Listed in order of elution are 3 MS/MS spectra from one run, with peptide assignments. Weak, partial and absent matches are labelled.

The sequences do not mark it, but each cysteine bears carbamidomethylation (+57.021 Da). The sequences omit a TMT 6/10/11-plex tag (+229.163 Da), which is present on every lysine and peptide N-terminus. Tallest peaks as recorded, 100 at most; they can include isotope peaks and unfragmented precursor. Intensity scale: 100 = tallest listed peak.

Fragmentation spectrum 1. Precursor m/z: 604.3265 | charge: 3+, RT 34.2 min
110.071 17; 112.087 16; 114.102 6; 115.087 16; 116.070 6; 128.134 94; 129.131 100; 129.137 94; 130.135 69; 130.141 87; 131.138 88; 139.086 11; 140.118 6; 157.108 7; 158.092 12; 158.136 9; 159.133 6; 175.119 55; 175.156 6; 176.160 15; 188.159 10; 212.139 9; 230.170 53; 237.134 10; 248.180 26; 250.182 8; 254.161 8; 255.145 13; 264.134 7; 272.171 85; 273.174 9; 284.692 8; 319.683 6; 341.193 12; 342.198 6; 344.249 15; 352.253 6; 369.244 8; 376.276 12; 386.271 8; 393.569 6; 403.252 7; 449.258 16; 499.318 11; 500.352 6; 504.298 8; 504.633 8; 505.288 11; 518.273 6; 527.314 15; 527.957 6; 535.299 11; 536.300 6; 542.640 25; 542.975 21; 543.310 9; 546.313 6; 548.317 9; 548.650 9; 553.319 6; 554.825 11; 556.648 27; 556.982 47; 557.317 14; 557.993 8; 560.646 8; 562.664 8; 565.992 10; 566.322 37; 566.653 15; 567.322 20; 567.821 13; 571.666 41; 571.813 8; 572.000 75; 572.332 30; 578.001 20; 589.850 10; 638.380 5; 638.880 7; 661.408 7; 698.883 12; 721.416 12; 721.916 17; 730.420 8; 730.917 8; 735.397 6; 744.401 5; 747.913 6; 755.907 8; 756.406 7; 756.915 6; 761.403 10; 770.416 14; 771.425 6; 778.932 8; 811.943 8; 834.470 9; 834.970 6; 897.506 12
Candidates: none found

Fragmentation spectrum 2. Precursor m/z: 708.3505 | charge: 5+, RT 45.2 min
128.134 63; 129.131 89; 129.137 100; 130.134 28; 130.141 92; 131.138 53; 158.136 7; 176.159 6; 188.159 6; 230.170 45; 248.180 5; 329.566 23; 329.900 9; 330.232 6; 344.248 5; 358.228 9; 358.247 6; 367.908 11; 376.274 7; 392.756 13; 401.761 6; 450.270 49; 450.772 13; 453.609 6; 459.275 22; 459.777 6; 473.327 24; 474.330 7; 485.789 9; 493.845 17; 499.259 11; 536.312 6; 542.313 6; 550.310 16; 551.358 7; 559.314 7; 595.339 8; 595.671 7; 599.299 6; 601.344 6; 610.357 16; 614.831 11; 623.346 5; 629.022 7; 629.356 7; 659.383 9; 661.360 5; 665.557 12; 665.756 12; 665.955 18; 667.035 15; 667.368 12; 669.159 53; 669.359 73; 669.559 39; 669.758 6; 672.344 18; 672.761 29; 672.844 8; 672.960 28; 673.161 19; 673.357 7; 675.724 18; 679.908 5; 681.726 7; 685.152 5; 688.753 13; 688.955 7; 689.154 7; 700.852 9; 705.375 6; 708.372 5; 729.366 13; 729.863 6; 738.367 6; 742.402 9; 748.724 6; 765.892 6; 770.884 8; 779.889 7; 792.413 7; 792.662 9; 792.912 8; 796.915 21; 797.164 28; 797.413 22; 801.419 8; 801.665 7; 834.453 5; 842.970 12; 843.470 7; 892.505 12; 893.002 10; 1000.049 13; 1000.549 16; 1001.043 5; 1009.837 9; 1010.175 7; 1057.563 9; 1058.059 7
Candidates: unknown

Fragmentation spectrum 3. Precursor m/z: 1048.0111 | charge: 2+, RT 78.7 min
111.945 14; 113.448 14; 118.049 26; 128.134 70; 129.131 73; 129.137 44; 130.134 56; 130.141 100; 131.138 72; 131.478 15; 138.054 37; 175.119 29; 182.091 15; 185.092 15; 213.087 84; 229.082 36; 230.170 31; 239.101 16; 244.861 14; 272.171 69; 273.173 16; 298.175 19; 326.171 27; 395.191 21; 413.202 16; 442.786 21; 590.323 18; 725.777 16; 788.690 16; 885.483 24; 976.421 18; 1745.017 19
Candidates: unidentified

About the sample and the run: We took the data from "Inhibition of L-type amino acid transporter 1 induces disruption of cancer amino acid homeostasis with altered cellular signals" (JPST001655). The origin of the sample is Homo sapiens. The peptides result from digestion with trypsin. Instrument = Q Exactive.